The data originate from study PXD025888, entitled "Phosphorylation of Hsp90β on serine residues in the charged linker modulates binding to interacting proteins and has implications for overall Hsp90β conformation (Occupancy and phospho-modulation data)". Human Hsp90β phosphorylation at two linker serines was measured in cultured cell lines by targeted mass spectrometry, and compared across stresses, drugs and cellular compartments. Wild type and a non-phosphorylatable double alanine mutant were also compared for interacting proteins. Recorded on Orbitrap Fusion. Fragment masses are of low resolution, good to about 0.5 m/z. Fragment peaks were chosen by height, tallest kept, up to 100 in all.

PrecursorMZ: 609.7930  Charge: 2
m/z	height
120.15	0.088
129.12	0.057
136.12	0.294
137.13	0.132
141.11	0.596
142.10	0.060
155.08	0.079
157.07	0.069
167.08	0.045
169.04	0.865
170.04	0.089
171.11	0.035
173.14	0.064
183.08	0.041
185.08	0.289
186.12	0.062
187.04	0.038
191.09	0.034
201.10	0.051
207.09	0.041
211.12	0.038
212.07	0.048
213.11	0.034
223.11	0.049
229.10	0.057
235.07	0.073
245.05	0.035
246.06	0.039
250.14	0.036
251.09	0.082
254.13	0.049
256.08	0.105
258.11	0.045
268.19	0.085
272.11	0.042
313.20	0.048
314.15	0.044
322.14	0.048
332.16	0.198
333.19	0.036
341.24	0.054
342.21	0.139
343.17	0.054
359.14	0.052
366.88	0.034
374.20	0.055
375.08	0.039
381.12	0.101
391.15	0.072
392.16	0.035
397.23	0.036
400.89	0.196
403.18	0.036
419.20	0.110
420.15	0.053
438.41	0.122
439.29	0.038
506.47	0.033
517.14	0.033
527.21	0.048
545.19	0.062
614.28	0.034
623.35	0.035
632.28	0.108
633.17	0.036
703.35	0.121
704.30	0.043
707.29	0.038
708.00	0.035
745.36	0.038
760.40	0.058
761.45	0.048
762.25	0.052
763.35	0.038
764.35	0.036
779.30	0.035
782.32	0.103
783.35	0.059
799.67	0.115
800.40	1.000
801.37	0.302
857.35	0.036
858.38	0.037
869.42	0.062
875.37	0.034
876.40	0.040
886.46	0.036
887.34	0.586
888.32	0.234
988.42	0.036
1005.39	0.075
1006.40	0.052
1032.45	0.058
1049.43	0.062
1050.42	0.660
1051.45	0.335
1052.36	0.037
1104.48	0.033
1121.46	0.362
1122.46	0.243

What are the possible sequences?
  PAYSPASWSSR(+10) (confident)

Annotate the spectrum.
800.40 y7 | 169.04 b2 | 1050.42 y9 | 141.11 a2 | 887.34 y8 | 1121.46 y10 | 1051.45 y9 13C | 801.37 y7 13C | 136.12 Y immonium | 185.08 y1 | 1122.46 y10 13C | 888.32 y8 13C | 332.16 b3 | 400.89 y7^2 | 342.21 y3-NH3 | 703.35 y6 | 419.20 b4 | 632.28 y5 | 782.32 y7-H2O | 391.15 a4 | 545.19 y4 | 869.42 y8-H2O | 1032.45 y9-H2O | 341.24 y3-H2O | 359.14 y3 | 254.13 y2-H2O | 527.21 y4-H2O | 167.08 y1-H2O | 704.30 y6 13C | 272.11 y2 | 633.17 y5 13C | 614.28 y5-H2O | 1104.48 y10-NH3

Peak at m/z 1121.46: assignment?
m/z 1121.46 is y10: the last 10 residues (AYSPASWSSR), charge 1+.

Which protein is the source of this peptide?
Plakophilin-3 (PKP3, Q9Y446), residues 112 to 122.